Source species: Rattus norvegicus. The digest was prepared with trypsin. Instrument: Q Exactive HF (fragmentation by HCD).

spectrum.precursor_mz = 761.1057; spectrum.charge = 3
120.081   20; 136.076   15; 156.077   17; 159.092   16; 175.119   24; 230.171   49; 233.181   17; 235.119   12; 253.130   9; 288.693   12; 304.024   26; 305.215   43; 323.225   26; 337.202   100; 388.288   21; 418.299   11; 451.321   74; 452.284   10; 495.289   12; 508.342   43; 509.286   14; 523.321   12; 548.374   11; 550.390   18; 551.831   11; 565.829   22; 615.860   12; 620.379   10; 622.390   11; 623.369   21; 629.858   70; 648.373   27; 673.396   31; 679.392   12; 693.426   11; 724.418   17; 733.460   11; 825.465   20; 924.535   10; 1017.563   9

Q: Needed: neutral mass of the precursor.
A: Result 2280.295 Da; calc: (m/z − 1.00728) × 3.

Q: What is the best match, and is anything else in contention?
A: (+304.21)-RPN(+0.98)SGSLIQVVTTDGK(+304.21)
Confidence: confident
Next best: n/a

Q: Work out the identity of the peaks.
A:
451.32: y1
508.34: y2
623.37: y3
724.42: y4
825.47: y5
924.54: y6
673.40: b3
337.20: b3++
1017.56: b7
509.29: b7++
565.83: b8++
629.86: b9++
679.39: b10++
305.22: tag ion